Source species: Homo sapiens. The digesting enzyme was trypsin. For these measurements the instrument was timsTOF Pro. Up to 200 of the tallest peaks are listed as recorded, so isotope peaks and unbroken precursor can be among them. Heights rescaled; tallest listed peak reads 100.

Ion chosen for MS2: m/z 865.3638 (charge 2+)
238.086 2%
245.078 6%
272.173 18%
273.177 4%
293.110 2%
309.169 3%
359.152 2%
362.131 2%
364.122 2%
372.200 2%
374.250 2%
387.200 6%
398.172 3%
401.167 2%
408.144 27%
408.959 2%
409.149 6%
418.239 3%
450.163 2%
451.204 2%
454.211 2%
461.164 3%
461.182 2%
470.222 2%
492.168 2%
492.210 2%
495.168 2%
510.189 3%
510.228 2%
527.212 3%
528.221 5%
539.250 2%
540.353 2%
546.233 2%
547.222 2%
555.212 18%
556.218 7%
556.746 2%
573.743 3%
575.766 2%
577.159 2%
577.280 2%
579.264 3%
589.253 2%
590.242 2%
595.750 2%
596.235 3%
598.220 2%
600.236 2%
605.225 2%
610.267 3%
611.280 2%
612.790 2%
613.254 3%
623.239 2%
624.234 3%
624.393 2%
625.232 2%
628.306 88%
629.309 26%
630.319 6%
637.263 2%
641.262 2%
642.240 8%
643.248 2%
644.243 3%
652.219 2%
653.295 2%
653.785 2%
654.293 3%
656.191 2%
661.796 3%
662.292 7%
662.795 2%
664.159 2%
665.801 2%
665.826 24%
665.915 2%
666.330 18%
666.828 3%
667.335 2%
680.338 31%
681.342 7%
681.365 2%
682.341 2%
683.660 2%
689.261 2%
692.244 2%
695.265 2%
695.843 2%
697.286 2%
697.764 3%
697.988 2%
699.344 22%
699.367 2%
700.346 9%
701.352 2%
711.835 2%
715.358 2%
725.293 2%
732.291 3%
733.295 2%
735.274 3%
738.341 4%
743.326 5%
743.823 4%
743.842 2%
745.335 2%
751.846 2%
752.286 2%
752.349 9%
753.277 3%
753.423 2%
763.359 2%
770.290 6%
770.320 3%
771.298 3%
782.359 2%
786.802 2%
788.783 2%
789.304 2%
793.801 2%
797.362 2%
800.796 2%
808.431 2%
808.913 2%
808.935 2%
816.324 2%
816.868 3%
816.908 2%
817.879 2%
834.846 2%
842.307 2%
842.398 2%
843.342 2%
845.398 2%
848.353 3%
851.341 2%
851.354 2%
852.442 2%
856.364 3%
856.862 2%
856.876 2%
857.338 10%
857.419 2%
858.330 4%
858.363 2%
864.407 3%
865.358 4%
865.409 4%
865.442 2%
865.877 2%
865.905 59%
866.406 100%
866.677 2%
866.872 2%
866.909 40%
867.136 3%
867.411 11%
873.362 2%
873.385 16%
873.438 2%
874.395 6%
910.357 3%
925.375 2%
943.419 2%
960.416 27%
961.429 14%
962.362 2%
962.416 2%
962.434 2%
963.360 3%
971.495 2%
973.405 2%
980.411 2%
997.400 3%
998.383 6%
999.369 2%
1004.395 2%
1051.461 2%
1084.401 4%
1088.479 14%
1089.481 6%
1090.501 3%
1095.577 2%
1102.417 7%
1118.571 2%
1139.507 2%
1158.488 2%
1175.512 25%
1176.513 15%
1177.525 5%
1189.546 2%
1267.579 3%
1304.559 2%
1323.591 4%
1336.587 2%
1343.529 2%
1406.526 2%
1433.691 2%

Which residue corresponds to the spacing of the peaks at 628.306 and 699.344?
The spacing of 71.038 matches alanine (A), whose residue mass is 71.037.

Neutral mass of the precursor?
Neutral mass: 1728.713 Da; formula: (m/z − 1.00728) × 2.

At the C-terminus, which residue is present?
Arginine, R.

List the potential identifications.
DEYFSQSC(+71.04)APGSDPR (prob. 0.99)

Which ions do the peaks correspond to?
272.17 = y2 | 387.20 = y3 | 628.31 = y6 | 699.34 = y7 | 873.39 = y8 | 960.42 = y9 | 1088.48 = y10 | 1175.51 = y11 | 661.80 = y12++ | 743.33 = y13++ | 245.08 = b2 | 408.14 = b3 | 555.21 = b4 | 642.24 = b5 | 770.29 = b6 | 857.34 = b7 | 1102.42 = b9 | 1343.53 = b12 | 611.28 = y6-NH3 | 1158.49 = y11-NH3 | 1304.56 = y12-H2O | 624.23 = b5-H2O | 752.29 = b6-H2O | 753.28 = b6-NH3 | 1084.40 = b9-H2O | 527.21 = a4 | 856.36 = precursor-H2O++ | 865.36 = precursor++ | 398.17 = internal YFS | 461.18 = internal QSC(+71.04)A | 273.18 = y2 isotope | 409.15 = b3 isotope | 556.22 = b4 isotope | 629.31 = y6 isotope | 643.25 = b5 isotope | 700.35 = y7 isotope | 701.35 = y7 2nd isotope | 743.82 = y13++ isotope | 771.30 = b6 isotope | 856.86 = precursor-H2O++ isotope | 874.40 = y8 isotope | 1089.48 = y10 isotope | 1176.51 = y11 isotope | 1177.53 = y11 2nd isotope